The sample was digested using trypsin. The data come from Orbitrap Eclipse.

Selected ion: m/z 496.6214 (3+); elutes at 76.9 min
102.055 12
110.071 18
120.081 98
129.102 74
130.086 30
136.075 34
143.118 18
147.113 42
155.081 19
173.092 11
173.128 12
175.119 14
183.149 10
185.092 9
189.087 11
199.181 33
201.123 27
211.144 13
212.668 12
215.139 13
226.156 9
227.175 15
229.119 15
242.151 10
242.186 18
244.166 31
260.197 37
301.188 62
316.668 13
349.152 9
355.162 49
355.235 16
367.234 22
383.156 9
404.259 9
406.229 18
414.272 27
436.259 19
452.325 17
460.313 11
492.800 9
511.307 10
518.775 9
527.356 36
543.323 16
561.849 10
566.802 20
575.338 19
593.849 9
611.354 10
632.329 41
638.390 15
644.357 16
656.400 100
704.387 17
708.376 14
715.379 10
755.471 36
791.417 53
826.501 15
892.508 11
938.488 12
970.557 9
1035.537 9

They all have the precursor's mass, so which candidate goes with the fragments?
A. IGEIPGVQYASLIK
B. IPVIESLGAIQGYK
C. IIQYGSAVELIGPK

Option: C; peptide: IIQYGSAVELIGPK. How many b and y ions match? 3 for A, 2 for B and 11 for C.

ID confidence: 99%
Fragment annotation: 656.40 y6 | 129.10 y1-H2O | 301.19 y3 | 147.11 y1 | 527.36 y5 | 755.47 y7 | 136.08 imm Y | 199.18 a2 | 244.17 y2 | 130.09 y1-NH3 | 414.27 y4 | 355.24 b3 | 826.50 y8 | 638.39 y6-H2O | 227.18 b2 | 102.06 imm E | 715.38 b7-H2O | 349.15 int. QYG | 970.56 y10 | 226.16 y2-H2O